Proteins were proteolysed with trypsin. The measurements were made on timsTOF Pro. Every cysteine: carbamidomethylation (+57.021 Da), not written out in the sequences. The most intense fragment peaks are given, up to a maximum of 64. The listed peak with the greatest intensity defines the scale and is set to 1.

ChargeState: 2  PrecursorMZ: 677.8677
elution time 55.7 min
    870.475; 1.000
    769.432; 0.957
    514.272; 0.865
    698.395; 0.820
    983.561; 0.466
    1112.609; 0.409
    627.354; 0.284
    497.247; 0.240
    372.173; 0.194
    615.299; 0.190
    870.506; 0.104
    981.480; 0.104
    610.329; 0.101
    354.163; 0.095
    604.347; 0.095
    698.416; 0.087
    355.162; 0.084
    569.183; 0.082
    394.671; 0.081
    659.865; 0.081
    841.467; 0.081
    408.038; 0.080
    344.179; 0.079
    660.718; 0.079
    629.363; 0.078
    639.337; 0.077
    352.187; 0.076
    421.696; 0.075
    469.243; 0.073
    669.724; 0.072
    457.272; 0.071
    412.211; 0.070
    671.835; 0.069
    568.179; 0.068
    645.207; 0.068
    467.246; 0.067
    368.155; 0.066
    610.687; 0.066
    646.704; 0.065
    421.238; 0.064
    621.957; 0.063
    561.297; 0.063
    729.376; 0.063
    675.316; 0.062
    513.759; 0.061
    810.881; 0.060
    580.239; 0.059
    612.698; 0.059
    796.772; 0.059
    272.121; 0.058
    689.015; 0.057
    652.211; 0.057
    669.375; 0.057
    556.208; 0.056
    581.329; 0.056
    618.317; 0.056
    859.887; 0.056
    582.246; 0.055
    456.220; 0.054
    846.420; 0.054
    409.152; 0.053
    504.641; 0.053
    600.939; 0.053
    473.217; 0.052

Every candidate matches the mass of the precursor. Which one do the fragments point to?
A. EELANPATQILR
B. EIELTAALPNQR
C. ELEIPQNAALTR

Candidate B, EIELTAALPNQR. b and y ions matched to peaks: 2 for A, 9 for B and 4 for C.

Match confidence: firm, 99%
Ion assignments:
y4+: 514.272
y5+ +L: 627.354
y6+ +A: 698.395
y7+ +A: 769.432
y8+ +T: 870.475
y9+ +L: 983.561
y10+ +E: 1112.609
b3+ +EIE: 372.173
b8+: 841.467
y4-NH3+: 497.247
y5-NH3+: 610.329
y11-H2O++: 604.347
b3-H2O+: 354.163
b4-H2O+: 467.246
b6-H2O+: 639.337
a3+: 344.179